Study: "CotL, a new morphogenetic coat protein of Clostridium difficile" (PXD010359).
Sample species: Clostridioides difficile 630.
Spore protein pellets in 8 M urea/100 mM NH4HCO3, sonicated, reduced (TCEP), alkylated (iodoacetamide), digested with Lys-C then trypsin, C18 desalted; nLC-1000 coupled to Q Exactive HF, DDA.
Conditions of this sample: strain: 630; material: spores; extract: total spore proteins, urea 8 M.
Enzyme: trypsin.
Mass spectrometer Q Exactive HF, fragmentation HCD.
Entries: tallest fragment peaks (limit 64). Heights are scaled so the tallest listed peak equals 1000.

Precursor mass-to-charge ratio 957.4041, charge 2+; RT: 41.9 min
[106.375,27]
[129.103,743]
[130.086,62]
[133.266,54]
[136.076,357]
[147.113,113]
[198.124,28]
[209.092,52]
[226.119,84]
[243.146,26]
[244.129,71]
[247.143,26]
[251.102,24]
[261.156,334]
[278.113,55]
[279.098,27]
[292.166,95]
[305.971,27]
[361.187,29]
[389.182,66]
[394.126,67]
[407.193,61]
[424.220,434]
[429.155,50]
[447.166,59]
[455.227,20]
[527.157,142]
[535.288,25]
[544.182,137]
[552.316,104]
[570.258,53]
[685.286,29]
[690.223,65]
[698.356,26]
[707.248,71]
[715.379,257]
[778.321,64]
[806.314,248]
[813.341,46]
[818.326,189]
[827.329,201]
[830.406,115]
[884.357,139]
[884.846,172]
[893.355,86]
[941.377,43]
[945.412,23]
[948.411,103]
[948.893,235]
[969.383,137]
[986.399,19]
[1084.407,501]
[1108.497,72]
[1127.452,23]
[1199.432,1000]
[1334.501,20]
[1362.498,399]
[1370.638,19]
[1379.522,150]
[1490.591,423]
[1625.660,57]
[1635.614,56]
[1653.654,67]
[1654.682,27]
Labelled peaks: 129.103 = y1-18; 130.086 = y1-17; 136.076 = Imm-Y; 147.113 = y1; 243.146 = y2-18; 244.129 = y2-17; 251.102 = internal DY-28; 261.156 = y2; 278.113 = internal YN; 279.098 = internal DY; 292.166 = internal YK; 394.126 = internal YDD; 407.193 = y3-17; 424.220 = y3; 429.155 = b3; 455.227 = internal YKY; 527.157 = b4-17; 535.288 = y4-17; 544.182 = b4; 552.316 = y4; 570.258 = internal DYKY; 690.223 = b5-17; 698.356 = y5-17; 707.248 = b5; 715.379 = y5; 778.321 = a6; 806.314 = b6; 818.326 = b12-18^2+; 827.329 = b12^2+; 830.406 = y6; 884.357 = b13^2+; 948.411 = prec-18^2+; 948.893 = prec-17^2+; 969.383 = b7; 1084.407 = b8; 1108.497 = y8; 1199.432 = b9; 1334.501 = a10; 1362.498 = b10; 1370.638 = y10; 1490.591 = b11; 1625.660 = a12; 1653.654 = b12
Putative IDs:
#1 C(pyrocam)ERDYVYDDYKYNK | 0.70